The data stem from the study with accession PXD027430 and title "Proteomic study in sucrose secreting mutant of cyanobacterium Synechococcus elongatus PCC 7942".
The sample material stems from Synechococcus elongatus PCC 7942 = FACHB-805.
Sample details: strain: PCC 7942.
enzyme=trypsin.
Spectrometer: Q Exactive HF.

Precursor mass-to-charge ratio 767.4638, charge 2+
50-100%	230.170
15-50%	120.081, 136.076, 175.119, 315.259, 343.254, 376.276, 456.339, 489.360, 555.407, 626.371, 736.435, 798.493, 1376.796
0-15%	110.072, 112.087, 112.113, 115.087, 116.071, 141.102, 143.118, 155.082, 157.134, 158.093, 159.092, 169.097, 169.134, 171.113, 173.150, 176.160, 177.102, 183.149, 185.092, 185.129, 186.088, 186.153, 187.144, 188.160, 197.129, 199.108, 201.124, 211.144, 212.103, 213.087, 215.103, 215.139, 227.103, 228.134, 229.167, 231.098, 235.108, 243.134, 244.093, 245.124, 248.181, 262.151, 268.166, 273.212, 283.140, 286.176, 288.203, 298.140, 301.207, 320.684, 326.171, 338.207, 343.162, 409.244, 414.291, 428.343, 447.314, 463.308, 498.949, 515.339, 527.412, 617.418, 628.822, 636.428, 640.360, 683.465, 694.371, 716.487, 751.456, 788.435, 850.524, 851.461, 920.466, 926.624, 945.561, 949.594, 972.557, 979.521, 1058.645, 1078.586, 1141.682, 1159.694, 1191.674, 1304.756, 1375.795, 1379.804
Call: [TMT6plex]-LLVQDFLTLSR
Probability: 0.99
Alternative assignments: none close
Mods: a TMT 6/10/11-plex tag on the N-terminus
Monoisotopic mass: 1532.9129 Da
Precursor error: +0.1 ppm
Share of listed intensity explained: 45%
Cleavages seen: 10 of 10
Observed mass: 1532.913 Da
Order taken from the database: none
Peak identities: imm. R-NH3 112.087; imm. F 120.081; y1-NH3 158.093; y1 175.119; cleaved tag 230.170; y2-NH3 245.124; y2 262.151; a1 315.259; int. VQD 343.162; b1 343.254; a2 428.343; b2 456.339; a3 527.412; b3 555.407; b4 683.465; y6 736.435; b5 798.493; y7 851.461; b6 945.561; y8 979.521; b7 1058.645; y9 1078.586; b8-H2O 1141.682; b8 1159.694; y10 1191.674